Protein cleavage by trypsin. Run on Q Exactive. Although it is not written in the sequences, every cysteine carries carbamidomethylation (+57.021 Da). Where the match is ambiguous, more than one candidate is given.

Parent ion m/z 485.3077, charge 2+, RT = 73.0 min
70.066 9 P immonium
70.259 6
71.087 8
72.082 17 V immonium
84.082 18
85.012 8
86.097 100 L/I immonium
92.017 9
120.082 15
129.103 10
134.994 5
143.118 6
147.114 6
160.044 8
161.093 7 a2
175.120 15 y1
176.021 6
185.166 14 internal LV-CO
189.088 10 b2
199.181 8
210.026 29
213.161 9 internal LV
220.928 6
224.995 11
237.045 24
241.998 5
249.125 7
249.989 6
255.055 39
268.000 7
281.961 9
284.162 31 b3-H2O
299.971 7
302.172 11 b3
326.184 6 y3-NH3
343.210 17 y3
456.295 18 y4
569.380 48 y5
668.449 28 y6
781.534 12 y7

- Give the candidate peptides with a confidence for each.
  STLVLIPAR
Match confidence: almost certain

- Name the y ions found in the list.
  y1, y3, y4, y5, y6 and y7.

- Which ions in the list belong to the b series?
  b2 and b3.

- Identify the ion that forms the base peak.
  Assignment for m/z 86.097: L/I immonium, i.e. the immonium ion of leucine or isoleucine.

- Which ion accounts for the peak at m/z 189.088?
  It is b2 at m/z 189.088: the first 2 residues (ST), charge 1+.